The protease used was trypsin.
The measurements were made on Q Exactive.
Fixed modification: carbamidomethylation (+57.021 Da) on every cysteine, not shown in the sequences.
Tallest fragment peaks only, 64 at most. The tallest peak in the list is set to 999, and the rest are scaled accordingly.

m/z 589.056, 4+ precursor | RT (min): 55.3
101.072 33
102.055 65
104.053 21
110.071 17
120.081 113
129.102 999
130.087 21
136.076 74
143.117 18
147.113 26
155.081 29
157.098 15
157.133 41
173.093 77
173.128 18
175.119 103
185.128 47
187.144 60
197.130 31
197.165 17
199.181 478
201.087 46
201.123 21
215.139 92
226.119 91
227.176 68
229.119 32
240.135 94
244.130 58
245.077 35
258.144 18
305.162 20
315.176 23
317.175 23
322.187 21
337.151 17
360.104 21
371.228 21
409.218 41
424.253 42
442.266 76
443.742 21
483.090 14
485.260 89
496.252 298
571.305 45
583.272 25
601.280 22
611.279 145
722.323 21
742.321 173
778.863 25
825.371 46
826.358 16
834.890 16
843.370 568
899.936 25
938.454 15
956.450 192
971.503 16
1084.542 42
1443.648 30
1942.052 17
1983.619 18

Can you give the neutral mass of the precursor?
2352.195 Da, which is the difference m/z − 1.00728 multiplied by 4.

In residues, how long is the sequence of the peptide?
Length: 20 residues.

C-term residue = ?
It is arginine (R).

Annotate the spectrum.
imm. E 102.055
imm. M 104.053
imm. F 120.081
internal-IA-CO 157.133
internal-AE-CO 173.093
y1 175.119
internal-IA 185.128
internal-IT-CO 187.144
internal-IT-H2O 197.130
a2 199.181
internal-AE 201.087
internal-ID-CO 201.123
internal-IT 215.139
b2 227.176
internal-ID 229.119
internal-EK-H2O 240.135
internal-DK 244.130
internal-DE 245.077
internal-EK 258.144
y2-NH3 305.162
y2 322.187
internal-DED 360.104
internal-EKL 371.228
y3 409.218
internal-IAEK 442.266
y4 496.252
y5 611.279
y12^2+ 722.323
y6 742.321
y13^2+ 778.863
y7-H2O 825.371
y14-NH3^2+ 834.890
y7 843.370
y15^2+ 899.936
y8-H2O 938.454
y8 956.450
y9 1084.542
y12 1443.648

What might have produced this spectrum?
{"LIAEKLEIDEDKITMDSSFR": "99%"}

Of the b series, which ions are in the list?
b2.

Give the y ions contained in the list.
y1, y2, y3, y4, y5, y6, y7, y8, y9, y12, y13 and y15.

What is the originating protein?
Acyl carrier protein (acpP, A0A0B7GWF3, Treponema phagedenis), residues 11 to 30.

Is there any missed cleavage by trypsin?
2, C-terminal to K5 and K12.